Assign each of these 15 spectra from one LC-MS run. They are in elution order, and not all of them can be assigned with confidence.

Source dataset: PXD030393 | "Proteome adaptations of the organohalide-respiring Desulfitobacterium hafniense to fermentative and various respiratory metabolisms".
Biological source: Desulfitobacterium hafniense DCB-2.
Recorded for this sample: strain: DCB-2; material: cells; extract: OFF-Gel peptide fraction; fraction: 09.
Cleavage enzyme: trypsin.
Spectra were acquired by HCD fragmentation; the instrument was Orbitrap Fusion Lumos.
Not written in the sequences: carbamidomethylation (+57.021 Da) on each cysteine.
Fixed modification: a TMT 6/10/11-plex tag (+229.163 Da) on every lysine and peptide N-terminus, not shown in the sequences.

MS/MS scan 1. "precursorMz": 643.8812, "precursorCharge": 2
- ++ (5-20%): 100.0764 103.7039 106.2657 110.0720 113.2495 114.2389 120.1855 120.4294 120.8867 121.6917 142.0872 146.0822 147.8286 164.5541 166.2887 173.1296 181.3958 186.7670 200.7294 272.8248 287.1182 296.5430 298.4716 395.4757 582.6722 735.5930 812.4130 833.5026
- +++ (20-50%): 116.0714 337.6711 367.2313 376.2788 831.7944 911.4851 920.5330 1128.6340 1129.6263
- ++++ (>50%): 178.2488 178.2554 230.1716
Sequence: HSTEQVK
Probability: 95%
Runners-up: -
Peak assignments: {"110.0720": "Imm-H", "230.1716": "intact tag", "367.2313": "b1", "376.2788": "y1", "812.4130": "b5", "833.5026": "y5", "911.4851": "b6", "920.5330": "y6"}

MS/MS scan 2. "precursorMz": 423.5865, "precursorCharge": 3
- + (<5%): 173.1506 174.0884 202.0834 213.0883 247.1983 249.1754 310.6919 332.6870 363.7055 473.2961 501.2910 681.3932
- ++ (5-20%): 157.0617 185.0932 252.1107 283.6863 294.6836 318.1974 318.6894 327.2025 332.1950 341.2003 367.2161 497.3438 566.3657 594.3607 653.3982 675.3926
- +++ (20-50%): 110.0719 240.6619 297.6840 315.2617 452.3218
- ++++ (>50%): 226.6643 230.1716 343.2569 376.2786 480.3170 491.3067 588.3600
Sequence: LHNSPDK
Probability: 99%
Runners-up: -
Peak assignments: {"110.0719": "Imm-H", "174.0884": "int NS-CO", "185.0932": "int SP", "202.0834": "int NS", "213.0883": "int PD", "230.1716": "intact tag", "240.6619": "b2^2", "252.1107": "int HN", "294.6836": "y3^2", "297.6840": "b3^2", "315.2617": "a1", "332.1950": "b4-H2O^2", "332.6870": "b4-NH3^2", "341.2003": "b4^2", "343.2569": "b1", "376.2786": "y1", "452.3218": "a2", "473.2961": "y2-H2O", "480.3170": "b2", "491.3067": "y2", "566.3657": "a3", "588.3600": "y3", "594.3607": "b3", "653.3982": "a4", "675.3926": "y4", "681.3932": "b4"}

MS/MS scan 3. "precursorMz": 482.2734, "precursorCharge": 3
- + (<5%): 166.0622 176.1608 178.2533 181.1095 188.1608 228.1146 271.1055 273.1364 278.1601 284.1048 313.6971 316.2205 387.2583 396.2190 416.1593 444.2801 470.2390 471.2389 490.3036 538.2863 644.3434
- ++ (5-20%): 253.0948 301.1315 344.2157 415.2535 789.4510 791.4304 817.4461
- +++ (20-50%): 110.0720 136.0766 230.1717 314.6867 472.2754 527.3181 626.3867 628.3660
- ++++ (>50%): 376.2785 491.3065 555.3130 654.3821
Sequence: MM(ox)LAVYDK
Probability: 55%
Runners-up: M(ox)MLAVYDK - 35%
The peaks do not settle the modification site.
Peak assignments, assuming the first: {"136.0766": "Imm-Y", "230.1717": "intact tag", "376.2785": "y1", "491.3065": "y2", "628.3660": "b4-CH4SO", "791.4304": "b5"}

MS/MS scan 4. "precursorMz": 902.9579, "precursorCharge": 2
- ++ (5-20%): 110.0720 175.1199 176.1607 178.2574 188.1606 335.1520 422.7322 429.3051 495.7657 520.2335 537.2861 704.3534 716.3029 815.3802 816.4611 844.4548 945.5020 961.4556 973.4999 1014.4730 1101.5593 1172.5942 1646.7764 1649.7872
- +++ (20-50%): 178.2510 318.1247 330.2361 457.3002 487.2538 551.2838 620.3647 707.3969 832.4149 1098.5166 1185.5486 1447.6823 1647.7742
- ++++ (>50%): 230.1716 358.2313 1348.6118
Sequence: QVYSHEQALGQCR
Probability: 99%
Runners-up: -
Peak assignments: {"110.0720": "Imm-H", "175.1199": "y1", "230.1716": "intact tag", "318.1247": "y2-NH3", "330.2361": "a1", "335.1520": "y2", "358.2313": "b1", "429.3051": "a2", "457.3002": "b2", "487.2538": "b6^2", "520.2335": "y4", "551.2838": "b7^2", "620.3647": "b3", "704.3534": "y6", "707.3969": "b4", "815.3802": "y7-NH3", "816.4611": "a5", "832.4149": "y7", "844.4548": "b5", "945.5020": "a6", "961.4556": "y8", "973.4999": "b6", "1098.5166": "y9", "1101.5593": "b7", "1172.5942": "b8", "1185.5486": "y10", "1348.6118": "y11", "1447.6823": "y12"}

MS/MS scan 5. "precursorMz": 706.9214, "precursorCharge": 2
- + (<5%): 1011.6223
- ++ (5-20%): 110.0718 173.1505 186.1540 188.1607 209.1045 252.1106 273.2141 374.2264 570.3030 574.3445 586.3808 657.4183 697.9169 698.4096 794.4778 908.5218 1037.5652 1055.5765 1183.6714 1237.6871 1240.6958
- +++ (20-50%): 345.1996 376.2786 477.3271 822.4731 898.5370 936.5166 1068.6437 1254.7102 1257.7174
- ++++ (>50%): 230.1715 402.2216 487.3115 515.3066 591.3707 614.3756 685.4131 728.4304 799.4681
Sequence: DGIVAHNTK
Probability: 99%
Runners-up: -
Peak assignments: {"110.0718": "Imm-H", "209.1045": "int AH", "230.1715": "intact tag", "252.1106": "int HN", "345.1996": "b1", "374.2264": "a2", "376.2786": "y1", "402.2216": "b2", "477.3271": "y2", "487.3115": "a3", "515.3066": "b3", "574.3445": "y3-NH3", "586.3808": "a4", "591.3707": "y3", "614.3756": "b4", "657.4183": "a5", "685.4131": "b5", "697.9169": "precursor-H2O^2", "698.4096": "precursor-NH3^2", "728.4304": "y4", "794.4778": "a6", "799.4681": "y5", "822.4731": "b6", "898.5370": "y6", "908.5218": "a7", "936.5166": "b7", "1011.6223": "y7", "1037.5652": "b8", "1068.6437": "y8"}

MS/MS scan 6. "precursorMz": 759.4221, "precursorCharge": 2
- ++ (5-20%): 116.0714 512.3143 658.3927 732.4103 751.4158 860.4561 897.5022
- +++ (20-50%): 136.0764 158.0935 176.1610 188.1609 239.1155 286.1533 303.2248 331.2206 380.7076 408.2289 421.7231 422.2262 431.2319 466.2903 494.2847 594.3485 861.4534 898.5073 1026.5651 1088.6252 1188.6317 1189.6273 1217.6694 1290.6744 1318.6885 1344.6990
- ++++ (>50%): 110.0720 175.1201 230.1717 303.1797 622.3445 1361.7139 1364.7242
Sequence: TYQHTLLEQR
Probability: 99%
Runners-up: -
Peak assignments: {"110.0720": "Imm-H", "136.0764": "Imm-Y", "158.0935": "y1-NH3", "175.1201": "y1", "230.1717": "intact tag", "239.1155": "int HT", "286.1533": "y2-NH3", "303.1797": "y2", "303.2248": "a1", "331.2206": "b1", "421.7231": "b5-H2O^2", "466.2903": "a2", "494.2847": "b2", "594.3485": "a3", "622.3445": "b3", "658.3927": "y5", "860.4561": "b5"}

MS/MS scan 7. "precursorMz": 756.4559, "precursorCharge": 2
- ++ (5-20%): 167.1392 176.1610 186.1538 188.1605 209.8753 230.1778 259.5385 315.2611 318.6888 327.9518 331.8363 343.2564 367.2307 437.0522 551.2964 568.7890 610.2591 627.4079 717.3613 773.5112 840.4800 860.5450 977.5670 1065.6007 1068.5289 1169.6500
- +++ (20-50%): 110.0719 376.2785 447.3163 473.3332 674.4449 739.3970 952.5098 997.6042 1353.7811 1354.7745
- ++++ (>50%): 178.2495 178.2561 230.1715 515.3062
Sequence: IGDHSVNIAK
Probability: 99%
Runners-up: -
Peak assignments: {"110.0719": "Imm-H", "230.1715": "intact tag", "315.2611": "a1", "343.2564": "b1", "376.2785": "y1", "447.3163": "y2", "515.3062": "b3", "674.4449": "y4", "739.3970": "b5", "773.5112": "y5", "860.5450": "y6", "952.5098": "b7", "997.6042": "y7", "1065.6007": "b8", "1169.6500": "y9"}

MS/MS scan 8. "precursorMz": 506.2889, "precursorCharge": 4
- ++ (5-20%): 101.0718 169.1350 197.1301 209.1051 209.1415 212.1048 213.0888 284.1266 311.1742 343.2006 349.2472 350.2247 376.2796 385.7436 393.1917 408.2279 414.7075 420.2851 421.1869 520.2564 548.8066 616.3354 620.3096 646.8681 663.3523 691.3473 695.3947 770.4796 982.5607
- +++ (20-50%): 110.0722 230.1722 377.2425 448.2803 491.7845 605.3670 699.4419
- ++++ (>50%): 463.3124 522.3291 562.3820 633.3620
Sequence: FAGQPPVNPDAHVSK
Probability: 99%
Runners-up: -
Peak assignments: {"101.0718": "Imm-Q", "110.0722": "Imm-H", "169.1350": "int PV-CO", "197.1301": "int PV", "209.1051": "int AH", "212.1048": "int NP", "213.0888": "int PD", "230.1722": "intact tag", "284.1266": "int PDA", "311.1742": "int PVN", "349.2472": "a1", "350.2247": "y4^2", "376.2796": "y1", "377.2425": "b1", "385.7436": "y5^2", "408.2279": "int PPVN", "420.2851": "a2", "421.1869": "int PDAH", "448.2803": "b2", "463.3124": "y2", "491.7845": "y7^2", "520.2564": "int PDAHV", "548.8066": "y8^2", "562.3820": "y3", "605.3670": "a4", "616.3354": "b4-NH3", "620.3096": "int PPVNPD", "633.3620": "b4", "646.8681": "y10^2", "695.3947": "y11^2", "699.4419": "y4", "770.4796": "y5", "982.5607": "y7"}

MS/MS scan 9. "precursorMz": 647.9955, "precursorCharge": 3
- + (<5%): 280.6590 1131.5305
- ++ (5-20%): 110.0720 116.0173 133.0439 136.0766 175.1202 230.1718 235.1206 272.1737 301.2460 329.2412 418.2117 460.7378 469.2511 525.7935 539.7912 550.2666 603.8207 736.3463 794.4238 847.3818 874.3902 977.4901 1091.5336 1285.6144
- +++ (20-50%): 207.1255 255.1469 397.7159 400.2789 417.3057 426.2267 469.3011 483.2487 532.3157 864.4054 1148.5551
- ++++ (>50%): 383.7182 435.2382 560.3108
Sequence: VACPHGNIQWDYPR
Probability: 99%
Runners-up: -
Peak assignments: {"110.0720": "Imm-H", "133.0439": "Imm-C(cam)", "136.0766": "Imm-Y", "175.1202": "y1", "207.1255": "int PH-CO", "230.1718": "intact tag", "235.1206": "int PH", "255.1469": "y2-NH3", "272.1737": "y2", "301.2460": "a1", "329.2412": "b1", "397.7159": "b5^2", "400.2789": "b2", "418.2117": "y3-NH3", "426.2267": "b6^2", "435.2382": "y3", "483.2487": "b7^2", "532.3157": "a3", "539.7912": "b8^2", "550.2666": "y4", "560.3108": "b3", "603.8207": "b9^2", "736.3463": "y5", "794.4238": "b5", "847.3818": "y6-NH3", "864.4054": "y6", "977.4901": "y7", "1091.5336": "y8", "1131.5305": "y9-NH3", "1148.5551": "y9", "1285.6144": "y10"}

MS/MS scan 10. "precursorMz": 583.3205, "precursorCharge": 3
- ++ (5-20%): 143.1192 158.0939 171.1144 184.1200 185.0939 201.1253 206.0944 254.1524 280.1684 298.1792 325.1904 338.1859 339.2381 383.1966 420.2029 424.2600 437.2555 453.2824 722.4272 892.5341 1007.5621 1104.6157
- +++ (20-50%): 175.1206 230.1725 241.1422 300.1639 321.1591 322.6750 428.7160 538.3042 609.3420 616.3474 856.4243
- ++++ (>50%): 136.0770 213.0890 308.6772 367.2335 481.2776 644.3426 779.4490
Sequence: HNYPDIGLATVYR
Probability: 99%
Runners-up: -
Peak assignments: {"136.0770": "Imm-Y", "143.1192": "int IG-CO", "158.0939": "y1-NH3", "171.1144": "int IG", "175.1206": "y1", "184.1200": "b1^2", "185.0939": "int PD-CO", "201.1253": "int TV", "213.0890": "int PD", "230.1725": "intact tag", "241.1422": "b2^2", "321.1591": "y2-NH3", "322.6750": "b3^2", "338.1859": "y2", "339.2381": "a1", "367.2335": "b1", "383.1966": "int PDIG", "420.2029": "b5-NH3^2", "428.7160": "b5^2", "437.2555": "y3", "453.2824": "a2", "481.2776": "b2", "538.3042": "y4", "609.3420": "y5", "616.3474": "a3", "644.3426": "b3", "722.4272": "y6", "779.4490": "y7", "856.4243": "b5", "892.5341": "y8", "1007.5621": "y9", "1104.6157": "y10"}

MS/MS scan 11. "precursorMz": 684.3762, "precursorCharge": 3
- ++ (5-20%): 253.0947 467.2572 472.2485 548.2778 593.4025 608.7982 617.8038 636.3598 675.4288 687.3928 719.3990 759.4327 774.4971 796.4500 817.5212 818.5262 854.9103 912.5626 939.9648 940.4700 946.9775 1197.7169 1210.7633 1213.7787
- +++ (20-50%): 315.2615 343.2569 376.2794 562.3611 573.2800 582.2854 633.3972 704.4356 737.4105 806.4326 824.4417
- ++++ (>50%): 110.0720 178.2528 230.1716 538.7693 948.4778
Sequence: AFTSTSHDSAIAAWK
Probability: 99%
Runners-up: -
Peak assignments: {"110.0720": "Imm-H", "230.1716": "intact tag", "253.0947": "int HD", "376.2794": "y1", "472.2485": "b7-H2O^2", "538.7693": "b8^2", "562.3611": "y2", "573.2800": "b9-H2O^2", "582.2854": "b9^2", "608.7982": "b10-H2O^2", "617.8038": "b10^2", "633.3972": "y3", "636.3598": "b4", "704.4356": "y4", "719.3990": "b5-H2O", "737.4105": "b5", "796.4500": "a6", "806.4326": "b6-H2O", "817.5212": "y5", "818.5262": "y5 M+1", "824.4417": "b6"}

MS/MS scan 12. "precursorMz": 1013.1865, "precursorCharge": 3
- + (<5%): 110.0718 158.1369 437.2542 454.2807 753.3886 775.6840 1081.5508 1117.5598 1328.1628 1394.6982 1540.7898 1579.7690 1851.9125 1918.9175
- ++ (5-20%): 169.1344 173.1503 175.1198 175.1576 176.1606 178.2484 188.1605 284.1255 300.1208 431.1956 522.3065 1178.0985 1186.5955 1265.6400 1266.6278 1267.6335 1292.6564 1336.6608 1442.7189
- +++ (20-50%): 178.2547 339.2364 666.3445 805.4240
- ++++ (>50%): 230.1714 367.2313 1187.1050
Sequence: HPSDPVTRPNQWQANFQPGEFISR
Probability: 90%
Runners-up: -
Peak assignments: {"110.0718": "Imm-H", "175.1198": "y1", "230.1714": "intact tag", "284.1255": "int PGE", "300.1208": "int PSD", "339.2364": "a1", "367.2313": "b1", "431.1956": "int PGEF", "454.2807": "int PVTR", "522.3065": "y4", "666.3445": "b4", "805.4240": "y7", "1178.0985": "y20-NH3^2", "1186.5955": "y20^2", "1265.6400": "y11", "1579.7690": "y13", "1918.9175": "y16"}

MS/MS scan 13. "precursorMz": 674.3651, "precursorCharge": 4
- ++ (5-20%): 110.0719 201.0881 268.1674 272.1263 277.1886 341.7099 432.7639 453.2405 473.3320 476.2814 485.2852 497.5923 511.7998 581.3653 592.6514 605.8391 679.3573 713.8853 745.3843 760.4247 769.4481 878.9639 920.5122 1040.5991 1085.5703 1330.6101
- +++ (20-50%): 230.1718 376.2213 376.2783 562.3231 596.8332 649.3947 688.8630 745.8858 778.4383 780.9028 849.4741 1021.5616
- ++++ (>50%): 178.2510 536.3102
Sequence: LTHTSLSATSM(ox)NALTAAELCK
Probability: 99%
Runners-up: -
Peak assignments: {"110.0719": "Imm-H", "201.0881": "int AE", "230.1718": "intact tag", "272.1263": "int AAE", "341.7099": "b4^2", "376.2213": "b5-H2O^2", "376.2783": "y1", "432.7639": "b6-H2O^2", "476.2814": "b7-H2O^2", "485.2852": "b7^2", "511.7998": "b8-H2O^2", "536.3102": "y2", "562.3231": "b9-H2O^2", "581.3653": "b3", "605.8391": "b10-H2O^2", "649.3947": "y3", "679.3573": "b11-H2O^2", "745.3843": "b12^2", "745.8858": "b12^2 M+1", "760.4247": "y4-H2O", "769.4481": "b5", "778.4383": "y4", "780.9028": "b13^2", "849.4741": "y5", "878.9639": "b15-H2O^2", "920.5122": "y6", "1021.5616": "y7", "1040.5991": "b8"}

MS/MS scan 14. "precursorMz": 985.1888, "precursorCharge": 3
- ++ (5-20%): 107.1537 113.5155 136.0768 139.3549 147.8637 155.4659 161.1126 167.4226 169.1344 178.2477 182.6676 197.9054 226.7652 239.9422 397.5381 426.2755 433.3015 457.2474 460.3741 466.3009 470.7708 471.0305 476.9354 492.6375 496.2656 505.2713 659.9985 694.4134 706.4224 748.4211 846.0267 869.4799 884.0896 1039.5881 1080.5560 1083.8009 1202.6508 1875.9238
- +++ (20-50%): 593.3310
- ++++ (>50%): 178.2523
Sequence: VHLDNNSAYNTPPVYGIYICGK
Probability: 99%
Runners-up: -
Peak assignments: {"136.0768": "Imm-Y", "433.3015": "y2", "457.2474": "int PPVY", "466.3009": "b2", "496.2656": "b7-H2O^2", "505.2713": "b7^2", "593.3310": "y3", "694.4134": "b4", "706.4224": "y4", "748.4211": "y11^2", "869.4799": "y5", "1039.5881": "y7", "1202.6508": "y8"}

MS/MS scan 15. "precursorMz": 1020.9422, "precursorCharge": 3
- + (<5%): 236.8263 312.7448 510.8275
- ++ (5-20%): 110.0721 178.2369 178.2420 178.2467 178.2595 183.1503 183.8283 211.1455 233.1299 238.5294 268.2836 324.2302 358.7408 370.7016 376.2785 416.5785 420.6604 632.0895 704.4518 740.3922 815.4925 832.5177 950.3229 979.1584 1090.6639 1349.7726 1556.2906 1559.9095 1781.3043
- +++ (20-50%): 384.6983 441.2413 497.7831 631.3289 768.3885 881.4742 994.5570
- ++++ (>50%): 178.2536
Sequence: AESNHIIPILALPLPYTGVQNTIK
Probability: 90%
Runners-up: -
Peak assignments: {"110.0721": "Imm-H", "183.1503": "int IP-CO", "211.1455": "int IP", "324.2302": "int IIP", "376.2785": "y1", "384.6983": "b5^2", "441.2413": "b6^2", "497.7831": "b7^2", "631.3289": "b4", "704.4518": "y4", "740.3922": "a5", "768.3885": "b5", "815.4925": "y5-NH3", "832.5177": "y5", "881.4742": "b6", "994.5570": "b7", "1090.6639": "y18^2", "1349.7726": "y10", "1559.9095": "y12"}